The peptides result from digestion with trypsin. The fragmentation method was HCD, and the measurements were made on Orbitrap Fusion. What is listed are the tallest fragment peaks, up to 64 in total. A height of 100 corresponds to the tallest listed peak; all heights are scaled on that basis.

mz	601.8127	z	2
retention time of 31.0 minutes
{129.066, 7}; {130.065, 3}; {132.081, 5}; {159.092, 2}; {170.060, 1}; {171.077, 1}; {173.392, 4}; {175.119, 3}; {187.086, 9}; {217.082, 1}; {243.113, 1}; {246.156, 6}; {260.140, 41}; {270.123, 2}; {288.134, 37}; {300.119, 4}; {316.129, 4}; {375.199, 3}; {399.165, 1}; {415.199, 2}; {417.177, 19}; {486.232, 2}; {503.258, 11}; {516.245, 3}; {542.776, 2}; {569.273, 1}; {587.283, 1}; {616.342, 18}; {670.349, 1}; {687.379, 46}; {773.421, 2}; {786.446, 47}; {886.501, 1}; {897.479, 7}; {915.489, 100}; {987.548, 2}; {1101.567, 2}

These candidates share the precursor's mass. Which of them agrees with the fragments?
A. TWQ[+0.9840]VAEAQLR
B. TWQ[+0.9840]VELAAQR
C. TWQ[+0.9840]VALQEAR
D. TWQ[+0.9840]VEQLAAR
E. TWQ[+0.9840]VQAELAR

Option C. Counting the matched b and y ions gives 10 for A, 8 for B, 13 for C, 9 for D and 9 for E.

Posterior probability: 0.99
Fragment ions: 159.09 (Imm-W), 175.12 (y1), 246.16 (y2), 260.14 (a2), 270.12 (b2-18), 288.13 (b2), 316.13 (internal WQ[+0.9840]), 375.20 (y3), 399.17 (b3-18), 415.20 (internal WQ[+0.9840]V), 417.18 (b3), 486.23 (y4-17), 503.26 (y4), 516.25 (b4), 542.78 (y9-17^2), 569.27 (b5-18), 587.28 (b5), 616.34 (y5), 670.35 (y6-17), 687.38 (y6), 786.45 (y7), 897.48 (y8-18), 915.49 (y8), 1101.57 (y9)